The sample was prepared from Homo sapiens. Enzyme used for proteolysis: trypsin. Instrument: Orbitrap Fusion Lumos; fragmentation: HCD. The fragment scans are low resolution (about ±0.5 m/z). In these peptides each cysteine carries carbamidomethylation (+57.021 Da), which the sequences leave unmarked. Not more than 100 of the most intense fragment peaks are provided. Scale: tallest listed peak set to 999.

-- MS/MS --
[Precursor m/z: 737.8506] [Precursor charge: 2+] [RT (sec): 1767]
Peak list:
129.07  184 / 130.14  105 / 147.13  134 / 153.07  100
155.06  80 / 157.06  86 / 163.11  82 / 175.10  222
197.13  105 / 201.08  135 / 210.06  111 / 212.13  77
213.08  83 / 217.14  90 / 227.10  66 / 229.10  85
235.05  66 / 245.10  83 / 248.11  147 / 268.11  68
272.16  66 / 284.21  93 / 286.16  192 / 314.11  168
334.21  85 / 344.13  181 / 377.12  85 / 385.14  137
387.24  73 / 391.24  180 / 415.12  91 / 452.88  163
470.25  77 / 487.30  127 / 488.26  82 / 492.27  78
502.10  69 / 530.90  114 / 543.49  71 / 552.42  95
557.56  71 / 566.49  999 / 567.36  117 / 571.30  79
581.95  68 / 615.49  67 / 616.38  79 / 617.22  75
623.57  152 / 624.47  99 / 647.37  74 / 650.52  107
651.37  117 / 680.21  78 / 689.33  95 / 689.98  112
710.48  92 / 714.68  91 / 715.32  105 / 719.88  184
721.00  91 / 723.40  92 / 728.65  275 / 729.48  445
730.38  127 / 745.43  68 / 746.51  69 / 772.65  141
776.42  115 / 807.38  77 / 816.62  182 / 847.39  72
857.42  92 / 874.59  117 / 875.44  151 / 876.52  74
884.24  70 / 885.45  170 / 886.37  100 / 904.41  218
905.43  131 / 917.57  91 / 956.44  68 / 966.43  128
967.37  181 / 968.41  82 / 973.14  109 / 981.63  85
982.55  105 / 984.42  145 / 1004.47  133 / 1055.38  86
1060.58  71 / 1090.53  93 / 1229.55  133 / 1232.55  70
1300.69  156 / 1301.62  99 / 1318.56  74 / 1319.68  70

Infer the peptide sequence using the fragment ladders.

Precursor: m/z 737.8506; charge: 2+; neutral mass: 1473.687 Da.

Take water plus a proton (19.018) as the start and read the y series from the C-terminus:
y1 175.10: +156.08 = R
y ion 487.30: +312.20 = a mass that would fit R + R
y ion 616.38: +129.08 = E
y ion 745.43: +129.05 = E
y ion 874.59: +129.16 = E
y ion 1060.58: +185.99 = possibly W, or A + D, or E + G, or S + V
MH+ - last y ion: 414.11 = an unassigned stretch

Here is the b series, read from the N-terminus and starting from a proton (1.007):
b2 229.10: +228.09 = possibly D + L/I, or E + V, or M + P, or N + N
b3 344.13: +115.03 = D
b4 415.12: +70.99 = A
b5 502.10: +86.98 = S
b ion 1300.69: +798.59 = an unassigned stretch
Last b ion to whole peptide (MH+, less water): 155.99 = R

Between the cleavages of b 502.10 and y 874.59, by the precursor mass: 99.01 = V

Putting the steps together: [gap 228.09]DASVEEE[gap 312.20]R. This is not a full sequence.

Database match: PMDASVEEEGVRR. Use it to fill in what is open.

PM weighs 228.093, for the gap of 228.09.
GVR weighs 312.191, for the gap of 312.20.
The whole peptide comes to 1473.688 Da, against 1473.687 measured.

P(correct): 99%
Annotated peaks: 175.10 y1, 487.30 y4, 616.38 y5, 745.43 y6, 874.59 y7, 1060.58 y9, 530.90 y9 2+, 566.49 y10 2+, 689.33 y12 2+, 229.10 b2, 344.13 b3, 415.12 b4, 502.10 b5, 1300.69 b12, 157.06 y1-H2O, 314.11 y2-NH3, 470.25 y4-NH3, 857.42 y7-NH3, 956.44 y8-NH3, 1229.55 y11-NH3, 212.13 b2-NH3, 201.08 a2, 387.24 a4, 1301.62 b12 13C